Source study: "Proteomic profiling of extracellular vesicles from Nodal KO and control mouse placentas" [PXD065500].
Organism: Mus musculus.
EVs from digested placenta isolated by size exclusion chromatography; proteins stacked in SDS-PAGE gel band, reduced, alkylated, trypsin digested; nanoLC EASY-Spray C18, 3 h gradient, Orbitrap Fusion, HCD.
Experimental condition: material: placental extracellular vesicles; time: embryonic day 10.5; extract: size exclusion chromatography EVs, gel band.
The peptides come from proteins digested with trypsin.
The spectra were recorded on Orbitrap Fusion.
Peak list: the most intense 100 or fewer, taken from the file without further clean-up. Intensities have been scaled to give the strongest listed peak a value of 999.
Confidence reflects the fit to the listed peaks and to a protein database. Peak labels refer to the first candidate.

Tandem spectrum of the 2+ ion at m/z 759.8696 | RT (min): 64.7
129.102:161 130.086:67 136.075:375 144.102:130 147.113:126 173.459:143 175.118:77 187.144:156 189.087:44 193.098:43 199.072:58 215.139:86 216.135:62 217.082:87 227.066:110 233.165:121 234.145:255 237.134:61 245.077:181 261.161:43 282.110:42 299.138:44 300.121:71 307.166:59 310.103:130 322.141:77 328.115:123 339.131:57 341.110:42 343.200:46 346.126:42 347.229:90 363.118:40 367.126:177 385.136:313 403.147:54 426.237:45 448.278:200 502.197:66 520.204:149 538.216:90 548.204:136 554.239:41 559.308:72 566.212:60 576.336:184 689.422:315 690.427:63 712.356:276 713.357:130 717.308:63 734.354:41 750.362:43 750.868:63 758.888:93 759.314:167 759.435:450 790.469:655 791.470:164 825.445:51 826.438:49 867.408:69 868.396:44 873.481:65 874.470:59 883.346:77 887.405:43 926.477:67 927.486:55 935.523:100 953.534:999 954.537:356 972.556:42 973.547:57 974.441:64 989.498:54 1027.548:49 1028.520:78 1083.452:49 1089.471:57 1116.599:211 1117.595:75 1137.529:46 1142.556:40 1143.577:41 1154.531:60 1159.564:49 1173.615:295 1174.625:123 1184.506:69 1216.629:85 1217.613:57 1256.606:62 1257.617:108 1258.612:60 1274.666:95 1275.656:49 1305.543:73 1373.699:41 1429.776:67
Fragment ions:
y1+ +K 147.113
y2+ +S 234.145
y3+ +I 347.229
y4+ +T 448.278
y5+ +Q 576.336
y6+ +L 689.422
y7+ +T 790.469
y8+ +Y 953.534
y9+ +Y 1116.599
y10+ +G 1173.615
y11+ +T 1274.666
b2+ +ED 245.077
b3+ +T 346.126
b4+ +G 403.147
b5+ +Y 566.212
y1-H2O+ 129.102
y1-NH3+ 130.086
y2-H2O+ 216.135
y5-NH3+ 559.308
y8-H2O+ 935.523
b2-H2O+ 227.066
b3-H2O+ 328.115
b4-H2O+ 385.136
b5-H2O+ 548.204
a2+ 217.082
a5+ 538.216
parent-H2O++ 750.868
int(TL-CO) 187.144
int(TL) 215.139
int(TGY) 322.141
int(TLQ) 343.200
Imm-Y 136.075
y6+ isotope 690.427
y7+ isotope 791.470
y8+ isotope 954.537
y9+ isotope 1117.595
y10+ isotope 1174.625
y11+ isotope 1275.656
Possible identities:
1. EDTGYYTLQTISK [99%]
Elemental formula: C67H103N15O25
Monoisotopic mass: 1517.7250 Da
Precursor mass error: -0.2 ppm
Explained intensity: 58%
Cleavages seen: 11 of 12
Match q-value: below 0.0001
Neutral mass: 1517.725 Da
Order not shown by the fragments: E1-D2